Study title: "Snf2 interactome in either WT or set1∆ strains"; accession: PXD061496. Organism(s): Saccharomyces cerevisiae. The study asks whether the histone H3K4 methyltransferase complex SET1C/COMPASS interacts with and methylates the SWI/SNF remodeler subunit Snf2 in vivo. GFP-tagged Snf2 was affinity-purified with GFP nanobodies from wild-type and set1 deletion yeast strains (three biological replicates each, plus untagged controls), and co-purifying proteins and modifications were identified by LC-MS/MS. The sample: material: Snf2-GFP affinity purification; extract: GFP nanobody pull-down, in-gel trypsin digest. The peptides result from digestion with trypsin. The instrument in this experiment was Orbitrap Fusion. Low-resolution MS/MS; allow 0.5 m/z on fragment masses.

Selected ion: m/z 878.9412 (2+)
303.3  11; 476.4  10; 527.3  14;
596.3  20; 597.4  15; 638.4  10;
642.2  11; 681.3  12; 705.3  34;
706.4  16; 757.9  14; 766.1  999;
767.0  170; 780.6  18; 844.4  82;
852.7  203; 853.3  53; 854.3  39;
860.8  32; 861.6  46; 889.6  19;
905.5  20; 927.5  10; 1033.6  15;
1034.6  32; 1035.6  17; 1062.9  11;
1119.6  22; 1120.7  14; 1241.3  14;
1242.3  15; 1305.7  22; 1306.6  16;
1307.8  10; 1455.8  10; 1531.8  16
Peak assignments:
1119.6 → y9
1305.7 → y10 +W
766.1 → y12 2+ +PQ
1120.7 → y9 isotope
1306.6 → y10 isotope
Ranked matches:
- LLPQWDDD[Carbamidomethyl]QIESLK 0.25